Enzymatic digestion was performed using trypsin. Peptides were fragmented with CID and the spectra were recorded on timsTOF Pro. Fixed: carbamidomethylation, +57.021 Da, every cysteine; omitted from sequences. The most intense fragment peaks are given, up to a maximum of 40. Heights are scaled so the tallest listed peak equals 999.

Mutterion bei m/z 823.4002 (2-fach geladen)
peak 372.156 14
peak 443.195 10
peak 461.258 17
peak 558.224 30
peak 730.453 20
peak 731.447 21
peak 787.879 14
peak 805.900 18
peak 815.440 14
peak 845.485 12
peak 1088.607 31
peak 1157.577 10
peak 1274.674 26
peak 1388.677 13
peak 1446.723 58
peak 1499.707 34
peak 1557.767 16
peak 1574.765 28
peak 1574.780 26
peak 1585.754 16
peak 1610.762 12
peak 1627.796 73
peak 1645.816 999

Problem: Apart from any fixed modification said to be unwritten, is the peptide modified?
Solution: None.

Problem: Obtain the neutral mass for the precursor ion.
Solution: Subtract 1.00728 from the m/z and multiply the result by 2: 1644.786 Da.

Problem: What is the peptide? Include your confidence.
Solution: AQGDADSGVDRLWQK
Assignment confidence: very strong, 99%
Also possible: none in contention

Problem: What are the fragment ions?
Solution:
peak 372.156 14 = b4
peak 443.195 10 = b5
peak 461.258 17 = y3
peak 558.224 30 = b6
peak 730.453 20 = y5
peak 731.447 21 = n/a
peak 787.879 14 = n/a
peak 805.900 18 = n/a
peak 815.440 14 = n/a
peak 845.485 12 = y6
peak 1088.607 31 = y9
peak 1157.577 10 = n/a
peak 1274.674 26 = y11
peak 1388.677 13 = n/a
peak 1446.723 58 = y13
peak 1499.707 34 = b14
peak 1557.767 16 = y14-NH3
peak 1574.765 28 = y14
peak 1574.780 26 = n/a
peak 1585.754 16 = n/a
peak 1610.762 12 = n/a
peak 1627.796 73 = n/a
peak 1645.816 999 = p

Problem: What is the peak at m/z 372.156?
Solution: That's b4 at m/z 372.156, in other words the first 4 residues (AQGD), charge 1+.

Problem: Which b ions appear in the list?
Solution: b4, b5, b6 and b14.

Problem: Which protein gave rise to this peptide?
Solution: Small ribosomal subunit protein eS21z (RPS21B, Q9M337), residues 60 to 74 (not unique: other genes encoding it, 2).

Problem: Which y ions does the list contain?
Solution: y3, y5, y6, y9, y11, y13 and y14.